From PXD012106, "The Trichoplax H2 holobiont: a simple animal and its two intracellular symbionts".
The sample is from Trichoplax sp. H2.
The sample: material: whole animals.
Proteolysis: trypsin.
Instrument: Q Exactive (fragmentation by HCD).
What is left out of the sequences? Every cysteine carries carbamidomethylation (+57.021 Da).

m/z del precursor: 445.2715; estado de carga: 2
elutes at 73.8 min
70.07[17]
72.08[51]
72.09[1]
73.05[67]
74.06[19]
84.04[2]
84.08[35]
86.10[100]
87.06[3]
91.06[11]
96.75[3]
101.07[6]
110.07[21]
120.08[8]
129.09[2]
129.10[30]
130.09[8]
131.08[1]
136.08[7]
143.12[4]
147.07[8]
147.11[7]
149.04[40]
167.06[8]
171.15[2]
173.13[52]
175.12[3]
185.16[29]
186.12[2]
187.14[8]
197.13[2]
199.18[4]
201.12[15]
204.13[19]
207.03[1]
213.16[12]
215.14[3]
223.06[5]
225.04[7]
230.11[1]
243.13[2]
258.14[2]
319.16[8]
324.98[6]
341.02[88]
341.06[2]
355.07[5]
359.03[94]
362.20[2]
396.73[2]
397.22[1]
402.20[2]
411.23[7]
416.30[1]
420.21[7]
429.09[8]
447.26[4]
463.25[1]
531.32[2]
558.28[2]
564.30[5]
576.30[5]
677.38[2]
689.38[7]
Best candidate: VLITTGTGK (almost certain)
Formula: C39H72N10O13
Theoretical neutral mass: 888.5280 Da
Explained intensity: 36%
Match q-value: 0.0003
Protein match: Uncharacterized protein (TRIADDRAFT_52755, B3RK88)
Position in protein: 50-58
Matched peaks: {"72.08": "V immonium", "74.06": "T immonium", "84.08": "K-17 immonium", "86.10": "L/I immonium", "129.10": "y1-18", "130.09": "y1-17", "147.11": "y1", "185.16": "a2", "186.12": "y2-18", "204.13": "y2", "213.16": "b2", "362.20": "y4", "463.25": "y5", "564.30": "y6", "677.38": "y7"}